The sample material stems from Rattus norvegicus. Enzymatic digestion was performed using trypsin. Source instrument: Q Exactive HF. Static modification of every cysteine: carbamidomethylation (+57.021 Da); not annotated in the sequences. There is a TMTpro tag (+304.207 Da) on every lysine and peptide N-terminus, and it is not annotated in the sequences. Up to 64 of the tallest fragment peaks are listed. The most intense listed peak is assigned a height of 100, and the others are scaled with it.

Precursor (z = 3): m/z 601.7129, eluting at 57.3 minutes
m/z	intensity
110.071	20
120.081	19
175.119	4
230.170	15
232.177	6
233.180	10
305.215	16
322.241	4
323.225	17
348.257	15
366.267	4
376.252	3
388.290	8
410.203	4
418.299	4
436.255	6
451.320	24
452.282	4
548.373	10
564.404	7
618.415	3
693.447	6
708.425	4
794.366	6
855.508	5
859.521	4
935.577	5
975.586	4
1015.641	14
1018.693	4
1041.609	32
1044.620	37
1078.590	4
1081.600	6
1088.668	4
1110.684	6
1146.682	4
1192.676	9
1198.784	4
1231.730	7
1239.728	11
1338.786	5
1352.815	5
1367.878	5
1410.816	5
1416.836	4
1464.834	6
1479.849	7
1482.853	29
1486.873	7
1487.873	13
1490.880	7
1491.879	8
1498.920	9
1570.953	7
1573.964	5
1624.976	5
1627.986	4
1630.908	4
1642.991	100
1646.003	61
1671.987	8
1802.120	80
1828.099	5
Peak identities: y1 = 451.320; y2 = 564.404; y3 = 693.447; y5 = 935.577; y6 = 1367.878; b1 = 436.255; b4 = 1110.684; b5 = 1239.728; b6 = 1352.815; whole tag = 305.215
Suggested sequence: MKLEEIK, probable; MKLEELK, outside chance
I/L variants: identical fragment masses.
Modifications: only the fixed ones | Molecular formula: C63[13C]21H146N12[15N]6O21S | Calculated mass: 1802.1157 Da | Error: +0.6 ppm | Explained intensity: 12% | Order not fixed by the main ion series: L3-E4